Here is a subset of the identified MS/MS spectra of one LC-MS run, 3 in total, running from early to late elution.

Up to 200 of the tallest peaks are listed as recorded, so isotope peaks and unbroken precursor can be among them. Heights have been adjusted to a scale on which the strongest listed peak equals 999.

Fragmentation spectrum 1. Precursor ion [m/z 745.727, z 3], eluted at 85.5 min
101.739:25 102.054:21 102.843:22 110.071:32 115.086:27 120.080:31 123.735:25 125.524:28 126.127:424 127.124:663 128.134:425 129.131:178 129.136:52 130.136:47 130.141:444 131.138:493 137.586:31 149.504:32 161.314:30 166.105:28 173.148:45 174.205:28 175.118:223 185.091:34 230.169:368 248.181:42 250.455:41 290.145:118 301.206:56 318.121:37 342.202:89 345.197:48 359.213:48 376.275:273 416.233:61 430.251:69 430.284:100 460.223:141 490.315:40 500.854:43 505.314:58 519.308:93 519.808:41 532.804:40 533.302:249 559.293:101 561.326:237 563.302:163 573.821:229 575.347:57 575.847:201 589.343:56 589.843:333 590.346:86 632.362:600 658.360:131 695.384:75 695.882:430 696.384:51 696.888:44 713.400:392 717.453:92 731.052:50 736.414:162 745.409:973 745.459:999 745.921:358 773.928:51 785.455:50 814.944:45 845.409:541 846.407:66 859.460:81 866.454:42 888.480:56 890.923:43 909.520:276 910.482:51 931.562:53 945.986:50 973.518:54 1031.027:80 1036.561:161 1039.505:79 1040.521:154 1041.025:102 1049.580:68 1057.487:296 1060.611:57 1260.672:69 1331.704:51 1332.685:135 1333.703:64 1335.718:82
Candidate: [TMT6plex]-DDFTK[TMT6plex]IPN[Deamidated]GVNGVEDR, 99%
Neutral mass: 2234.159 Da
Peaks accounted for: imm E 102.054; imm F 120.080; reporter ion 126.127; reporter ion 127.124; reporter ion 128.134; reporter ion 129.131; reporter ion 129.136; reporter ion 130.136; reporter ion 130.141; reporter ion 131.138; y(1) 175.118; intact tag 230.169; y(2) 290.145; b(1) 345.197; b(2) 460.223; b(5)++ 533.302; b(6)++ 589.843; b(6)++ iso1 590.346; b(8)++ 695.882; b(8)++ iso1 696.384; b(8)++ iso2 696.888; b(10)++ 773.928; y(13)++ 814.944; y(8) 845.409; y(8) iso1 846.407; b(12)++ 859.460; y(14)++ 888.480; y(15)++ 945.986; b(14)++ 973.518; b(15)++ 1031.027; y(10) 1057.487

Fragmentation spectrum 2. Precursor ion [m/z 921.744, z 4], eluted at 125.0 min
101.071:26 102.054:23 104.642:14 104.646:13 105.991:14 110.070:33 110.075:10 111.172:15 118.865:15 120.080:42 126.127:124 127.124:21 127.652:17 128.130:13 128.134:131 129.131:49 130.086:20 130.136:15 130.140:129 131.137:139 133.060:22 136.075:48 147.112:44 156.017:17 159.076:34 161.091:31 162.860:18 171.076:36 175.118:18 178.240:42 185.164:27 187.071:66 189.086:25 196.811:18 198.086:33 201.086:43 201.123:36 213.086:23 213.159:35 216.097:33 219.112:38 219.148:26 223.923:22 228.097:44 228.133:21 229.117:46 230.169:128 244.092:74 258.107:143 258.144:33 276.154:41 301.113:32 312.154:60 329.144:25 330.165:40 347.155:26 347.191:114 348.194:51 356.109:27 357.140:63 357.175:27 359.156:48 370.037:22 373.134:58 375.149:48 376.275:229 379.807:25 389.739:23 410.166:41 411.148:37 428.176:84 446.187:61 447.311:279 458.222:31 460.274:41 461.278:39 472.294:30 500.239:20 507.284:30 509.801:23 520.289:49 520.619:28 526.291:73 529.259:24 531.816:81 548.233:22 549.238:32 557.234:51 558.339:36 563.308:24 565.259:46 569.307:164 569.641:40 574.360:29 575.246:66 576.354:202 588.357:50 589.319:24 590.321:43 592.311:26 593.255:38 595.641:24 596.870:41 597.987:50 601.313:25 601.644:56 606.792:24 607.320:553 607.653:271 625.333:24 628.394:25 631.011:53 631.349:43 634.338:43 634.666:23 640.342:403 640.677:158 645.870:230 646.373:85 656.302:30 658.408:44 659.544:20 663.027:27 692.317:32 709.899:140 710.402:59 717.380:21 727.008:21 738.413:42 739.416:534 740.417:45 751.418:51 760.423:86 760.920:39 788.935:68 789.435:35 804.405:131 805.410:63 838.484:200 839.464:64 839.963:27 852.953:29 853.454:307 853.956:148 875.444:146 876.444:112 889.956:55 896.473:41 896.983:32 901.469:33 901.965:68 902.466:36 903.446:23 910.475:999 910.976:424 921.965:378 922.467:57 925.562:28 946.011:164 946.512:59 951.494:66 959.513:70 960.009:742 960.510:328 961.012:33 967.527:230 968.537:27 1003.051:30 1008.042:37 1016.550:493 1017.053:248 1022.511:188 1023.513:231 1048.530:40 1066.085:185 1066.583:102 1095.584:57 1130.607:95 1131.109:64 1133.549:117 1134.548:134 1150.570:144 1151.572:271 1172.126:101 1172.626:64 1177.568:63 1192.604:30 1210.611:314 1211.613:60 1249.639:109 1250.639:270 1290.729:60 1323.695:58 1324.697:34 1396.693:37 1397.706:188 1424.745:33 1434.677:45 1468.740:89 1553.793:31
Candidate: [TMT6plex]-LERPVTHIDQTGENVLVETLN[Deamidated]QEVYEAK[TMT6plex], 98%
Neutral mass: 3682.947 Da
Peaks accounted for: imm Q 101.071; imm E 102.054; imm H 110.070; reporter ion 126.127; reporter ion 127.124; reporter ion 128.130; reporter ion 128.134; reporter ion 129.131; reporter ion 130.136; reporter ion 130.140; reporter ion 131.137; imm Y 136.075; int TG 159.076; int VL-CO 185.164; int GE 187.071; int EA 201.086; int VT 201.123; int VL 213.159; int DQ-CO 216.097; int ID 229.117; intact tag 230.169; int DQ 244.092; int QE 258.107; int GEN 301.113; int VET-H2O 312.154; int VET 330.165; int IDQ 357.175; int N[Deamidated]QE 373.134; y(1) 376.275; y(2) 447.311; int IDQT 458.222; b(2) 472.294; b(11)+++ 507.284; b(12)+++ 526.291; b(7)++ 531.816; y(3)-H2O 558.339; b(13)+++ 569.307; b(13)+++ iso1 569.641; y(3) 576.354; b(8)++ 588.357; b(14)+++ 607.320; b(14)+++ iso1 607.653; b(3) 628.394; b(15)+++ 640.342; b(15)+++ iso1 640.677; b(9)++ 645.870; b(9)++ iso1 646.373; b(10)++ 709.899; b(10)++ iso1 710.402; y(4) 739.416; y(4) iso1 740.417; b(11)-H2O++ 751.418; b(11)++ 760.423; b(11)++ iso1 760.920; b(12)++ 788.935; b(12)++ iso1 789.435; y(5) 838.484; b(13)++ 853.454; b(13)++ iso1 853.956; b(14)-H2O++ 901.469; b(14)-NH3++ 901.965; b(14)-NH3++ iso1 902.466; b(14)++ 910.475; b(14)++ iso1 910.976; b(6) 925.562; b(15)-NH3++ 951.494; b(15)++ 960.009; b(15)++ iso1 960.510; b(15)++ iso2 961.012; y(6) 967.527; y(6) iso1 968.537; b(16)-NH3++ 1008.042; b(16)++ 1016.550; b(16)++ iso1 1017.053; b(17)++ 1066.085; b(17)++ iso1 1066.583; y(7) 1095.584; b(18)++ 1130.607; b(18)++ iso1 1131.109; b(19)-H2O++ 1172.126; b(19)-H2O++ iso1 1172.626; y(8)-H2O 1192.604; y(8) 1210.611; y(8) iso1 1211.613; b(9) 1290.729; y(9) 1323.695; y(9) iso1 1324.697; y(10) 1424.745; y(11) 1553.793

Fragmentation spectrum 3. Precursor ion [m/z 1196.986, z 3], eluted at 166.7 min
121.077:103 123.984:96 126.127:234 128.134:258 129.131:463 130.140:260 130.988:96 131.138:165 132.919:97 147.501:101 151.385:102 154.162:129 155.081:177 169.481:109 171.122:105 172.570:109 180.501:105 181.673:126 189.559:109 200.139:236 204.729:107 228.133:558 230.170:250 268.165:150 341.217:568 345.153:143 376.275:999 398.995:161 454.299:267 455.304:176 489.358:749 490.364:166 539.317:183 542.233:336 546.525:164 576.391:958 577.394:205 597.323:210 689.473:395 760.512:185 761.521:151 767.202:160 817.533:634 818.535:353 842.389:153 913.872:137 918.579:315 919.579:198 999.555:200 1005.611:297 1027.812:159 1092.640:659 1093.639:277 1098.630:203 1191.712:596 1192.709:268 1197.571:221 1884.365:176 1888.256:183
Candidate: NILIATGSEVTPFPGITIDEDTIVSSTGALSLK[TMT6plex], 90%
Neutral mass: 3587.936 Da
Peaks accounted for: reporter ion 126.127; reporter ion 128.134; reporter ion 129.131; reporter ion 130.140; reporter ion 131.138; int PG 155.081; a(2) 200.139; b(2) 228.133; intact tag 230.170; int PGI 268.165; b(3) 341.217; y(1) 376.275; b(4) 454.299; y(2) 489.358; y(2) iso1 490.364; y(3) 576.391; y(3) iso1 577.394; int PGITID 597.323; y(4) 689.473; y(5) 760.512; y(5) iso1 761.521; y(6) 817.533; y(6) iso1 818.535; y(7) 918.579; y(7) iso1 919.579; y(8) 1005.611; y(9) 1092.640; y(9) iso1 1093.639; y(10) 1191.712; y(10) iso1 1192.709

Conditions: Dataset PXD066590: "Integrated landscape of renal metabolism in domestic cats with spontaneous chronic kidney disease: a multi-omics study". Sample: Felis catus. Sample conditions: material: kidney cortex. Proteolysis: trypsin. The instrument in this experiment was Orbitrap Fusion Lumos.